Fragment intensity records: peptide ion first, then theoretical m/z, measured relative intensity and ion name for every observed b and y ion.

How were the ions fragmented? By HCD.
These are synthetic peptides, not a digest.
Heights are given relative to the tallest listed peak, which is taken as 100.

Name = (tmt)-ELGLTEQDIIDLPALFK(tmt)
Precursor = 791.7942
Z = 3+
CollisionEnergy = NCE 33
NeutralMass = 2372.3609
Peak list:
376.28 / 29.00 (y1)
402.76 / 22.00 (y5^2)
523.34 / 35.01 (y2)
529.32 / 4.00 (b3)
636.43 / 15.00 (y3)
642.40 / 23.00 (b4)
707.47 / 9.00 (y4)
743.45 / 22.00 (b5)
804.52 / 100.00 (y5)
872.49 / 17.00 (b6)
917.60 / 6.00 (y6)
1000.55 / 6.00 (b7)
1032.63 / 13.00 (y7)
1115.58 / 45.00 (b8)
1145.71 / 10.00 (y8)
1228.66 / 11.00 (b9)
1341.75 / 4.00 (b10)
1456.77 / 12.00 (b11)
1569.86 / 8.00 (b12)

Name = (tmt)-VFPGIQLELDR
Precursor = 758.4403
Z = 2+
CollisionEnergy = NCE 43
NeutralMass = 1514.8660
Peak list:
175.12 / 91.99 (y1)
290.15 / 7.00 (y2)
329.24 / 100.00 (b1)
403.23 / 21.00 (y3)
476.31 / 38.99 (b2)
520.79 / 2.00 (y9^2)
532.27 / 5.00 (y4)
573.36 / 2.00 (b3)
630.38 / 29.00 (b4)
645.36 / 5.00 (y5)
743.47 / 14.00 (b5)
773.42 / 4.00 (y6)
871.52 / 10.00 (b6)
886.50 / 2.00 (y7)
943.52 / 6.00 (y8)
984.61 / 1.00 (b7)
1040.57 / 21.00 (y9)
1113.65 / 1.00 (b8)
1187.64 / 11.00 (y10)
1341.76 / 2.00 (b10)

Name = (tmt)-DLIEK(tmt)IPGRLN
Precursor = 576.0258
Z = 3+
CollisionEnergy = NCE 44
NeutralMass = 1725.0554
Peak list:
133.06 / 7.00 (y1)
345.20 / 97.02 (b1)
402.25 / 4.00 (y3)
458.28 / 54.98 (b2)
513.83 / 11.00 (y7^2)
529.34 / 100.00 (b5^2)
556.32 / 56.98 (y5)
571.37 / 36.01 (b3)
578.36 / 9.00 (y8^2)
585.88 / 37.99 (b6^2)
634.40 / 3.00 (b7^2)
634.90 / 6.00 (y9^2)
662.92 / 12.00 (b8^2)
669.40 / 14.00 (y6)
691.44 / 18.01 (y10^2)
700.41 / 35.01 (b4)

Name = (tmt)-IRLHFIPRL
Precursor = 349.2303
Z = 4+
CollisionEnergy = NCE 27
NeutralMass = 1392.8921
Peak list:
193.13 / 3.00 (y3^2)
250.18 / 4.00 (b2^2)
250.50 / 5.00 (b4^3)
288.20 / 3.00 (y2)
306.72 / 2.00 (b3^2)
375.25 / 100.00 (b4^2)
385.26 / 93.02 (y3)
448.79 / 49.00 (b5^2)
498.34 / 5.00 (y4)
499.36 / 2.00 (b2)
505.33 / 1.00 (b6^2)
612.44 / 2.00 (b3)
645.41 / 2.00 (y5)
749.50 / 5.00 (b4)